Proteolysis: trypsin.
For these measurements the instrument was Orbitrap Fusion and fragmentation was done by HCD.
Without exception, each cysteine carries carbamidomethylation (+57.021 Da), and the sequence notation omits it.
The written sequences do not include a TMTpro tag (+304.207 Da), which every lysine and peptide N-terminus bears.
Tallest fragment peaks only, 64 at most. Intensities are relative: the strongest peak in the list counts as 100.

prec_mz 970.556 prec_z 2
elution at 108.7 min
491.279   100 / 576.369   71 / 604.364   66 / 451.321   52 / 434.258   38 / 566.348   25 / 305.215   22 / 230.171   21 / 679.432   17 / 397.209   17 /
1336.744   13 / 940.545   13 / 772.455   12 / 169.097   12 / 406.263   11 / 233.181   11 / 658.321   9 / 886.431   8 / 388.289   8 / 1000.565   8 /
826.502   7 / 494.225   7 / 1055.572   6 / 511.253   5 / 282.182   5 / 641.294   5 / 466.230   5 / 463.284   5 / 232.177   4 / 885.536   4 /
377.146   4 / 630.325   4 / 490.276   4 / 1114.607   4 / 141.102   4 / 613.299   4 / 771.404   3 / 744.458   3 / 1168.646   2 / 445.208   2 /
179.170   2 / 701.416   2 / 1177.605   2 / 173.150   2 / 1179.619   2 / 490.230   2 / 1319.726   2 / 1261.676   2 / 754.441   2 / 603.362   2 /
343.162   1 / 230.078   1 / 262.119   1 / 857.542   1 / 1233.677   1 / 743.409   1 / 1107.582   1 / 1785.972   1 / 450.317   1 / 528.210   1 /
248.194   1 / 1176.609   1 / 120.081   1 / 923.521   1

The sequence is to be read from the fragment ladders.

Precursor record: m/z 970.556 | charge 2+ | neutral mass 1939.097 Da.

Starting from water plus a proton (19.018), the y series reads from the C-terminus:
y1 451.321: +432.303 = K(+304.21)
y2 566.348: +115.027 = D
y3 679.432: +113.084 = L/I
y4 826.502: +147.070 = F
y5 940.545: +114.043 = N
y6 1055.572: +115.027 = D
y7 1168.646: +113.074 = L/I
y9 1336.744: +168.098 = maybe A + P; order not shown
From the end of the y ladder to the whole peptide (MH+): 603.36 = maybe L/I + W, after taking off the terminal +304.21; order not shown

b series (read from the N-terminus; start 1.007, a proton):
b1 434.258: +433.251 = E with the terminal +304.21
b2 491.279: +57.021 = G
b3 604.364: +113.085 = L/I
b4 701.416: +97.052 = P
b5 772.455: +71.039 = A
b6 885.536: +113.081 = L/I
b7 1000.565: +115.029 = D
b8 1114.607: +114.042 = N
b9 1261.676: +147.069 = F
Remainder from the last b ion to MH+ minus water: 660.42 = a gap, left open

The peptide in the match is EGIPALDNFLDK, at 1939.091 Da by calculation. The steps do not tell L from I, so the letters chosen there are not shown by the ladders.

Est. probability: 0.99
Peak assignments:
- y1, 451.321
- y2, 566.348
- y3, 679.432
- y4, 826.502
- y5, 940.545
- y6, 1055.572
- y7, 1168.646
- y9, 1336.744
- b1, 434.258
- b2, 491.279
- b3, 604.364
- b4, 701.416
- b5, 772.455
- b6, 885.536
- b7, 1000.565
- b8, 1114.607
- b9, 1261.676
- y5-NH3, 923.521
- y9-NH3, 1319.726
- b5-H2O, 754.441
- a1, 406.263
- a2, 463.284
- a3, 576.369
- a5, 744.458
- a6, 857.542
- a9, 1233.677
- internal-PA-CO, 141.102
- internal-PA, 169.097
- internal-DN, 230.078
- internal-NF, 262.119
- internal-IPA, 282.182
- internal-LDN, 343.162
- internal-DNF, 377.146
- internal-PALD, 397.209
- internal-LDNF, 490.230
- internal-PALDN, 511.253
- internal-PALDNF, 658.321
- imm F, 120.081
- intact tag, 305.215